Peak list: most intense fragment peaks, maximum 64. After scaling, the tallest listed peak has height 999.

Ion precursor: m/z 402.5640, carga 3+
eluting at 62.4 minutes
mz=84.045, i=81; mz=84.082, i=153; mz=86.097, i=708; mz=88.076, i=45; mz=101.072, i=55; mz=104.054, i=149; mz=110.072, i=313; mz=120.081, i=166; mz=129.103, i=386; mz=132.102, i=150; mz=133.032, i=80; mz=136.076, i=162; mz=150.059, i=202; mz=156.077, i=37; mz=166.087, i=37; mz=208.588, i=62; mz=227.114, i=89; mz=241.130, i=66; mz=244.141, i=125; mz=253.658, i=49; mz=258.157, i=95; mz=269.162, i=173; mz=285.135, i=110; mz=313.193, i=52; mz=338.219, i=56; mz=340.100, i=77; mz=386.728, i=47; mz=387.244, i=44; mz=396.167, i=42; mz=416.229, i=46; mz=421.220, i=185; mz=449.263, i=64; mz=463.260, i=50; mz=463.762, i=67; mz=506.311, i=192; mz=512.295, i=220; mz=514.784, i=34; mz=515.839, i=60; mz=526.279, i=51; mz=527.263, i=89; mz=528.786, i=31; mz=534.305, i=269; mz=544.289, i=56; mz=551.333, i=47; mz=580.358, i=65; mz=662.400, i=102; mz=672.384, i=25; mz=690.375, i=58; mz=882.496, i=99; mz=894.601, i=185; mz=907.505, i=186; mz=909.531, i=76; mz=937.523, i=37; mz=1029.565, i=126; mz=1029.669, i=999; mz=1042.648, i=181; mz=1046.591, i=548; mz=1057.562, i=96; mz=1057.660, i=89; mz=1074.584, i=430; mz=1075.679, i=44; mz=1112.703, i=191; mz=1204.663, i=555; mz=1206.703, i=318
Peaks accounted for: 132.102 y(1)+ +L, 269.162 y(2)+ +H, 416.229 y(3)+ +F, 544.289 y(4)+ +Q, 672.384 y(5)+ +K, 258.157 b(2)+ +TR, 421.220 b(3)+ +Y, 534.305 b(4)+ +L, 662.400 b(5)+ +K, 937.523 b(7)+ +QF, 1074.584 b(8)+ +H, 526.279 y(4)-H2O+, 527.263 y(4)-NH3+, 241.130 b(2)-NH3+, 386.728 b(6)-H2O++, 1057.562 b(8)-NH3+, 528.786 b(8)-H2O++, 506.311 a(4)+, 909.531 a(7)+, 1046.591 a(8)+, 84.045 imm(Q-NH3), 84.082 imm(K-NH3), 86.097 imm(L/I), 101.072 imm(Q), 110.072 imm(H), 120.081 imm(F), 136.076 imm(Y)
First choice: TRYLKQFHL (99%)
PTMs: none
Calculated mass: 1204.6717 Da
Precursor error: -1.2 ppm
Share of listed intensity explained: 45%
Backbone bonds with an ion: 7 of 8
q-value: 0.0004
Source protein: Glycylpeptide N-tetradecanoyltransferase 1 (NMT1, P30419)
Precursor neutral mass: 1204.670 Da

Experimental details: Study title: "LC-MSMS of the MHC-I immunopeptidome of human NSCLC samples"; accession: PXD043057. Sample species: Homo sapiens. Sample details: material: lung tumor tissue; clinical group: non-small cell lung carcinoma; extract: MHC class I immunoprecipitation (W6/32), eluted peptides. Which protease was used? None; the peptides were measured undigested. MS used: orbitrap.